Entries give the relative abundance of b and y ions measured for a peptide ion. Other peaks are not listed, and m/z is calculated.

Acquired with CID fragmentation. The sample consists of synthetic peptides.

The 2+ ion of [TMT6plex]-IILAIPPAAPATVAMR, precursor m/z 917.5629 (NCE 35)
<pre>
1) 1491.87,8 "y15"
2) 1457.93,3 "b13"
3) 1378.79,5 "y14"
4) 1265.70,8 "y13"
5) 1257.81,2 "b11"
6) 1194.67,11 "y12"
7) 1089.72,1 "b9"
8) 1081.58,100 "y11"
9) 984.53,3 "y10"
10) 887.48,3 "y9"
11) 850.60,2 "b6"
12) 816.44,1 "y8"
13) 753.54,72 "b5"
14) 746.44,2 "y15++"
15) 745.40,3 "y7"
16) 689.90,1 "y14++"
17) 640.46,36 "b4"
18) 577.31,1 "y5"
19) 569.42,9 "b3"
20) 541.29,2 "y11++"
21) 456.34,6 "b2"
22) 377.20,2 "y3"
23) 343.25,7 "b1"
</pre>

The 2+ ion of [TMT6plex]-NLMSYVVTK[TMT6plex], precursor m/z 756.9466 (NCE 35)
<pre>
1) 1169.68,31 "y8"
2) 1137.62,20 "b8"
3) 1056.60,65 "y7"
4) 1036.57,59 "b7"
5) 937.50,66 "b6"
6) 925.56,88 "y6"
7) 838.52,75 "y5"
8) 675.46,100 "y4"
9) 588.34,65 "b3"
10) 576.39,73 "y3"
11) 477.32,80 "y2"
12) 457.30,53 "b2"
13) 376.28,38 "y1"
14) 344.21,50 "b1"
</pre>

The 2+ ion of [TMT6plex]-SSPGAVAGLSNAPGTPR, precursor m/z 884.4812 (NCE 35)
<pre>
1) 1593.84,5 "b16"
2) 1496.79,8 "b15"
3) 1451.76,26 "y16"
4) 1395.74,2 "b14"
5) 1364.73,100 "y15"
6) 1267.68,11 "y14"
7) 1241.67,46 "b12"
8) 1210.65,10 "y13"
9) 1170.63,25 "b11"
10) 1139.62,33 "y12"
11) 1056.59,9 "b10"
12) 1040.55,73 "y11"
13) 969.51,70 "y10"
14) 912.49,9 "y9"
15) 856.47,20 "b8"
16) 799.41,62 "y8"
17) 728.41,48 "b6"
18) 712.37,11 "y7"
19) 682.87,4 "y15++"
20) 629.35,49 "b5"
21) 598.33,15 "y6"
22) 558.31,17 "b4"
23) 527.29,38 "y5"
24) 485.26,1 "y10++"
25) 430.24,1 "y4"
26) 404.23,46 "b2"
27) 373.22,2 "y3"
28) 317.20,20 "b1"
29) 272.17,4 "y2"
</pre>

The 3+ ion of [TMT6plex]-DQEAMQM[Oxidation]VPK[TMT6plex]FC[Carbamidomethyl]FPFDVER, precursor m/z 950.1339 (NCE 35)
<pre>
1) 1670.86,20 "y11"
2) 1337.64,20 "b18++"
3) 1223.59,40 "b16++"
4) 1216.55,10 "y9"
5) 1178.54,10 "b8"
6) 1124.05,10 "y16++"
7) 1092.54,10 "b14++"
8) 1044.01,10 "b13++"
9) 932.43,30 "b6"
10) 909.45,10 "y7"
11) 890.46,20 "b11++"
12) 885.47,20 "y12++"
13) 835.93,100 "y11++"
14) 804.38,10 "b5"
15) 762.38,20 "y6"
16) 673.34,20 "b4"
17) 602.30,20 "b3"
18) 403.23,30 "y3"
19) 345.20,10 "b1"
</pre>